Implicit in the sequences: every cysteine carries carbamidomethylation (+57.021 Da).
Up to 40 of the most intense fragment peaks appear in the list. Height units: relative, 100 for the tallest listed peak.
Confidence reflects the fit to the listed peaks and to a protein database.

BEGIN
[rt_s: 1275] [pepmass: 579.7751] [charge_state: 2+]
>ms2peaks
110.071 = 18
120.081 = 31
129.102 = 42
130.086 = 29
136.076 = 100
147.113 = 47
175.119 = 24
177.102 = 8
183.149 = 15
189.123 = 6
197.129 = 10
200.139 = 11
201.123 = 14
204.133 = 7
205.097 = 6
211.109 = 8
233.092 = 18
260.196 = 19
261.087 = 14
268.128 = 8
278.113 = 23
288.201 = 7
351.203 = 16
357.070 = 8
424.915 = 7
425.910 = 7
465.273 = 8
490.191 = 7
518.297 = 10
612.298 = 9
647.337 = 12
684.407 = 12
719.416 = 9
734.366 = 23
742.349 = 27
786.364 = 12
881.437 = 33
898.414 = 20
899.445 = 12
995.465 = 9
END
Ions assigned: 120.081 is imm F | 136.076 is imm Y | 175.119 is y1+ | 261.087 is b2-NH3+ | 278.113 is b2+ | 288.201 is y2+ | 518.297 is y4+ | 647.337 is y5+ | 734.366 is y6+ | 881.437 is y7+
Leading candidate: YNFSEETLR
Match confidence: firm
Mods: none
Precursor mass error: +0.3 ppm
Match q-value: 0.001
Source protein: Calponin-homology (CH) domain-containing protein (H312_01769, A0A059F137)
Residues: 125-133
Protein's organism: Anncaliia algerae
Neutral mass: 1157.536 Da
Order taken from the database: Y1-N2, E6-T7

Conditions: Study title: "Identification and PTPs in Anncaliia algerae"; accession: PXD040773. Source organism: Anncaliia algerae. Experimental condition: material: purified polar tubes from germinated spores; extract: 2.5% SDS extract. The proteins were cleaved with trypsin. How were the spectra acquired? On Q Exactive HF, using HCD.